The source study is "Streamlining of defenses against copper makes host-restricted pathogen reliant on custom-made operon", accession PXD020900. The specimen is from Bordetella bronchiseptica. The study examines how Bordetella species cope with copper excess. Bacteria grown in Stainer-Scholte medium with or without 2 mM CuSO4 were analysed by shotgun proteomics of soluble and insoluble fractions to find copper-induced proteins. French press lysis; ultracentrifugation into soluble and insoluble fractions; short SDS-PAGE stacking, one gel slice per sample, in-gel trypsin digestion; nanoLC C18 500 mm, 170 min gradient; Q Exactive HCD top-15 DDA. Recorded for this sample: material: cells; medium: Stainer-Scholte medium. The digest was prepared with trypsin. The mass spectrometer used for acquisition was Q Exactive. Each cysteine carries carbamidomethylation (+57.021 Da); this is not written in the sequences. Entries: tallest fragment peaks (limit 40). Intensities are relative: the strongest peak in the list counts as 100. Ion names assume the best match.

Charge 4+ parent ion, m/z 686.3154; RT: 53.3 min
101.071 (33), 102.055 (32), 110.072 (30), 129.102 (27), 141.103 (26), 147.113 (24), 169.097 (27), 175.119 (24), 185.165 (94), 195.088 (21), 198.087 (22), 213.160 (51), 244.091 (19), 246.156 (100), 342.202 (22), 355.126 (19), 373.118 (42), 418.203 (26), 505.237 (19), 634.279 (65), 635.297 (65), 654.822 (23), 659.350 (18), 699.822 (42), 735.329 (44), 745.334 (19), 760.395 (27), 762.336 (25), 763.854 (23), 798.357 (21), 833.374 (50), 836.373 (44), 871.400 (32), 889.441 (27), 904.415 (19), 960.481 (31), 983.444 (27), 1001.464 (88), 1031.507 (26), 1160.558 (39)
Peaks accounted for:
- y2, 246.156
- y10, 1001.464
- b14++, 635.297
- y6, 634.279
- y8, 833.374
- b15++, 699.822
- imm Q, 101.071
- b19++, 871.400
- imm E, 102.055
- y10-H2O, 983.444
- internal PA, 169.097
- y4, 418.203
- internal PA-CO, 141.103
- y7, 762.336
- y1, 175.119
- b17++, 763.854
- b18-H2O++, 798.357
- internal GDA, 244.091
- y9, 904.415
- b11-NH3++, 505.237
Likeliest peptide: RRGDAAAAGEAGADEAGSQPAAQSEGDAR
Conf.: probable, 90%
Modified residues: none
Formula: C106H172N40O46
Theoretical neutral mass: 2741.2349 Da
Backbone bonds with an ion: 11 of 28
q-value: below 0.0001
Further peaks fit a co-eluting peptide: VIEAAETANQAQK [z=2] - y1 147.113, b2 213.160, b3 342.202, y6 659.350, y7 760.395, y8 889.441, y10 1031.507, y11 1160.558